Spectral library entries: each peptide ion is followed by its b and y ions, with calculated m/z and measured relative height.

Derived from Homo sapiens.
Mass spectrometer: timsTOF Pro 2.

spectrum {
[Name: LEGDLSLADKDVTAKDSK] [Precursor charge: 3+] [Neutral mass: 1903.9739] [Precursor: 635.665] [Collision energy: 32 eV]
m/e	height (%)	ion
234.145	10	y2
243.134	11	b2
349.172	74	y3
415.182	20	b4
432.227	8	y8++
477.267	41	y4
548.304	19	y5
579.288	69	b11++
589.307	21	y11++
628.822	23	b12++
645.849	46	y12++
649.352	10	y6
689.365	8	y13++
745.907	22	y14++
803.420	11	y15++
831.931	100	y16++
863.447	8	y8
896.452	32	y17++
914.447	53	b9
991.542	50	y9
1106.569	18	y10
1157.568	9	b11
1177.606	25	y11
1256.637	26	b12
1290.690	28	y12
}

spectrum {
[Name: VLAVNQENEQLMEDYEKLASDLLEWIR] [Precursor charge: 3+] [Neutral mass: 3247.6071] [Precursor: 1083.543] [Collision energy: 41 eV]
m/e	height (%)	ion
284.197	34	b3
288.203	47	y2
383.265	50	b4
625.367	35	b6
672.388	48	y11++
944.520	89	y7
1005.996	50	y16++
1017.478	81	b17++
1102.589	100	y9
1191.088	19	y19++
1312.631	94	y21++
1376.660	89	y22++
1433.682	39	y23++
}

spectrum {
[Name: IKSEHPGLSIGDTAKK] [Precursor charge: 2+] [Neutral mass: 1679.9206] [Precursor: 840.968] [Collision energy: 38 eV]
m/e	height (%)	ion
447.293	33	y4
458.261	15	b4
595.320	92	b5
619.341	36	y6
692.373	60	b6
862.478	19	b8
1086.615	13	y11
1119.616	28	b11
1223.674	35	y12
1234.643	28	b12
1534.822	100	b15
}

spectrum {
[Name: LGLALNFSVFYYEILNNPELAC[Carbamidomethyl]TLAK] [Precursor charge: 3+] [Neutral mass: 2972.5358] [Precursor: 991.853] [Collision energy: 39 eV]
m/e	height (%)	ion
284.197	18	b3
355.234	41	b4
432.282	59	y4
468.318	15	b5
501.768	37	y9++
582.361	49	b6
592.312	27	y5
672.353	73	y12++
729.429	52	b7
776.433	14	y7
816.461	48	b8
915.530	15	b9
1002.529	81	y9
1116.572	42	y10
1225.662	100	b11
1230.615	30	y11
1388.725	29	b12
1456.783	14	y13
}